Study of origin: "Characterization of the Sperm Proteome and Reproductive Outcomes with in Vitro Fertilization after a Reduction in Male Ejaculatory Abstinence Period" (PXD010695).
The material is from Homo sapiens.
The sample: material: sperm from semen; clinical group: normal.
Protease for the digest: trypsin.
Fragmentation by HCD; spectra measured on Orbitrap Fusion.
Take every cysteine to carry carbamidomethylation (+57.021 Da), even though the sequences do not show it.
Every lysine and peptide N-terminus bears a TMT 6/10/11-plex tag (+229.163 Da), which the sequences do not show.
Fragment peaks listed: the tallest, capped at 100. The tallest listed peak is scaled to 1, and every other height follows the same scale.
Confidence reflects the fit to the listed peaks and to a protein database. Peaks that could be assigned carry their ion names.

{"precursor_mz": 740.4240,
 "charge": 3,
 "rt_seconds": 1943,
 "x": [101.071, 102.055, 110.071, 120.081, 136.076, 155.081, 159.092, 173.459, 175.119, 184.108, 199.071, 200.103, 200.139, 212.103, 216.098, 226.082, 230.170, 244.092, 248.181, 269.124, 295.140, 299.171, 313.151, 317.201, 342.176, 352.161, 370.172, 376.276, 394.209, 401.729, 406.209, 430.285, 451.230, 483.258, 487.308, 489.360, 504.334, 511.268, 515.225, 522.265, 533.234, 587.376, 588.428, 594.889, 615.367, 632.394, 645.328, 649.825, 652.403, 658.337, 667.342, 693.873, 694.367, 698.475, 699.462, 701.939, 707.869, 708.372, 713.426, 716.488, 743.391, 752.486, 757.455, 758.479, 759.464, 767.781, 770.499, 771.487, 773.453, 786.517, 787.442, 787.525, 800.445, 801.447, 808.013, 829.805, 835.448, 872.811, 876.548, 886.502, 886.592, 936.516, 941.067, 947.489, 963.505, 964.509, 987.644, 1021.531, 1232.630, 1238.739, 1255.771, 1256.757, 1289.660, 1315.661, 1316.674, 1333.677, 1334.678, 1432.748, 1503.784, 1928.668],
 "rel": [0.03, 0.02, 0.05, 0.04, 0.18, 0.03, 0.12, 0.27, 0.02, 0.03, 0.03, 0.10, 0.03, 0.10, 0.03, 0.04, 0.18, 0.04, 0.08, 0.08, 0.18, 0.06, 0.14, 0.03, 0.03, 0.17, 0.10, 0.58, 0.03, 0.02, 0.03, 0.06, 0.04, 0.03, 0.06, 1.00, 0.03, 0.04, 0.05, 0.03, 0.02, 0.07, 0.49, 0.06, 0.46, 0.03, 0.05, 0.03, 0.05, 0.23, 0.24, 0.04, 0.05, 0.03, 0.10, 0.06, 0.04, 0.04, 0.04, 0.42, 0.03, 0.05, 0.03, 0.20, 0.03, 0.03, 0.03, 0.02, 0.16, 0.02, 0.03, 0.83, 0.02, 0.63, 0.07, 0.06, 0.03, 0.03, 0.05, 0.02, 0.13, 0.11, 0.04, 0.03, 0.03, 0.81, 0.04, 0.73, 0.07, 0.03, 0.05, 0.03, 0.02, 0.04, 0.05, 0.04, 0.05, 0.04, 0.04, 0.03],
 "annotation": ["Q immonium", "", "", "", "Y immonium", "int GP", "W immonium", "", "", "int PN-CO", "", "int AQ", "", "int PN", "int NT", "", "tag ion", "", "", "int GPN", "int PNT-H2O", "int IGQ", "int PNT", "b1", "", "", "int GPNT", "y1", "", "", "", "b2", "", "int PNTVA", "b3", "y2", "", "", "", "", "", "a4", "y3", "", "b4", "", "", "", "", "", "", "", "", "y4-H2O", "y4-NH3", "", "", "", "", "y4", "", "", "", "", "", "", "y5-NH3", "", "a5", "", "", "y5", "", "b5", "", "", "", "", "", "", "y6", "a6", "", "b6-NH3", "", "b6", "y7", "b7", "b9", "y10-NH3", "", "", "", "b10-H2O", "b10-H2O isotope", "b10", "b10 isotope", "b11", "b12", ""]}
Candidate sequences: {"SIGQWYGPNTVAQVLK": "almost certain"}
Chemical formula: C97[13C]8H165N23[15N]2O27 | Calculated monoisotopic mass: 2218.2516 Da | Precursor mass error: -0.6 ppm | Cleavages seen: 14 of 15 | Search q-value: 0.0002 | Protein match: Cysteine protease ATG4B (ATG4B, Q9Y4P1) | Species: Homo sapiens | Observed mass: 2218.250 Da | Residues whose order the peaks leave open: P8-N9